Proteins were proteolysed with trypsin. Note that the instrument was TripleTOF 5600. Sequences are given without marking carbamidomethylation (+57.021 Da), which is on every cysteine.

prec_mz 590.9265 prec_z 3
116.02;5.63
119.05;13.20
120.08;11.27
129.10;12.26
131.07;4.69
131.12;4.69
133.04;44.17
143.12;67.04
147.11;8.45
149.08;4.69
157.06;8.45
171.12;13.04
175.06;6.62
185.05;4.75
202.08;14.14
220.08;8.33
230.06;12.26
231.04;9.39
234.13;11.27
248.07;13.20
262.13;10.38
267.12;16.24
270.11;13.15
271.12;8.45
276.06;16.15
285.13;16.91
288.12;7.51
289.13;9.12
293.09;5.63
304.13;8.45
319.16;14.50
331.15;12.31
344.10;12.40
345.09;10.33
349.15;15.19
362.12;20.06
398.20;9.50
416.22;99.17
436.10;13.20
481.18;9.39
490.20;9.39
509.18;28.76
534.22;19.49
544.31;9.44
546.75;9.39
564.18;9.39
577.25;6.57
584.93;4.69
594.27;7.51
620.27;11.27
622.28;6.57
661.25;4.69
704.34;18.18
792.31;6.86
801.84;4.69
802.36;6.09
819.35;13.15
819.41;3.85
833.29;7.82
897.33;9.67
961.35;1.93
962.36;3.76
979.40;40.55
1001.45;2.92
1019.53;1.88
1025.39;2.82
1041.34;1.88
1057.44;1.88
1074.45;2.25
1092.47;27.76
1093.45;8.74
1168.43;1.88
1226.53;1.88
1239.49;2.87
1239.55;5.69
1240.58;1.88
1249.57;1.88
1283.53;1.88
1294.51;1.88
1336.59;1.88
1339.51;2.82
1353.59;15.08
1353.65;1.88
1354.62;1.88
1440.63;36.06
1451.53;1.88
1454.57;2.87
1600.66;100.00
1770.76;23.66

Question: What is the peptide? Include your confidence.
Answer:
1) GICSNFLCDCKPGDK - 99%

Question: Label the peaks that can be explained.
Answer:
* 120.08 = immonium F
* 129.10 = y1-18
* 133.04 = immonium C(cam)
* 143.12 = a2
* 147.11 = y1
* 202.08 = internal-SN
* 220.08 = internal-CS-28
* 230.06 = internal-CS-18
* 248.07 = internal-CS
* 270.11 = internal-PGD
* 289.13 = internal-CK
* 319.16 = y3
* 331.15 = b3
* 349.15 = internal-SNF
* 362.12 = internal-CSN
* 398.20 = y4-18
* 416.22 = y4
* 490.20 = y8^2+
* 509.18 = internal-CSNF
* 534.22 = y13^3+
* 544.31 = y5
* 546.75 = y9^2+
* 584.93 = prec-18^3+
* 620.27 = y10^2+
* 704.34 = y6
* 792.31 = y13-17^2+
* 819.35 = y7
* 962.36 = y8-17
* 979.40 = y8
* 1074.45 = y9-18
* 1092.47 = y9
* 1239.55 = y10
* 1336.59 = y11-17
* 1353.59 = y11
* 1440.63 = y12
* 1600.66 = y13
* 1770.76 = prec